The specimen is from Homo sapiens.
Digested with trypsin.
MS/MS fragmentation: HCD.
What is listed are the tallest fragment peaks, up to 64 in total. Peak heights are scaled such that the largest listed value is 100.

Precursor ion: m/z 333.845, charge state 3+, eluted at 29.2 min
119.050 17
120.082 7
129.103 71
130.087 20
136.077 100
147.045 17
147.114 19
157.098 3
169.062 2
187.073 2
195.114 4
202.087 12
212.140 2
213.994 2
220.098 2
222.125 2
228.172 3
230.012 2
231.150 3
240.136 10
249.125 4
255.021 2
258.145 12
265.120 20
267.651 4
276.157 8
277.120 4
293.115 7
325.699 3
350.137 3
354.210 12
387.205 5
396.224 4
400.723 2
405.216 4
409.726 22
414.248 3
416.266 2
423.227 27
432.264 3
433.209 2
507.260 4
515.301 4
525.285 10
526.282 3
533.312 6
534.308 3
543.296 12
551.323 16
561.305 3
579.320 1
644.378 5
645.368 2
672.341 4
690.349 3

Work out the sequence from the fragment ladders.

The precursor has m/z 333.845 and charge 3+, which gives a neutral mass of 998.513 Da.

Start at 19.018 (water plus a proton) and follow the y series from the C-terminus:
y1 147.114: +128.096 = K
y2 276.157: +129.043 = E
y3 423.227: +147.070 = F
y4 551.323: +128.096 = K
Intact peptide (MH+) less the final y ion: 448.20 = an unread stretch

The b series is read from the N-terminus and starts from a proton (1.007):
b2 293.115: +292.108 = maybe E + Y; order not shown
b3 350.137: +57.022 = G

Between the cleavages of b 350.137 and y 551.323, by the precursor mass: 99.07 = V

These steps get as far as (292.108 Da)GVKFEK, leaving the gaps open.

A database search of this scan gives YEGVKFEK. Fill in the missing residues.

YE accounts for the 292.108 gap (calc. 292.106).
Total: 998.507 Da calculated, 998.513 Da from the precursor.

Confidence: confident, 99%
Assignments:
120.082 → imm(F)
129.103 → y1-H2O
130.087 → y1-NH3
136.077 → imm(Y)
147.114 → y1
157.098 → internal GV
169.062 → internal EG-H2O
187.073 → internal EG
228.172 → internal VK
249.125 → internal FE-CO
258.145 → y2-H2O
265.120 → a2
267.651 → y4-NH3++
276.157 → y2
277.120 → internal FE
293.115 → b2
325.699 → y5++
350.137 → b3
354.210 → y6++
405.216 → y3-H2O
409.726 → y7-H2O++
423.227 → y3
432.264 → internal GVKF
533.312 → y4-H2O
551.323 → y4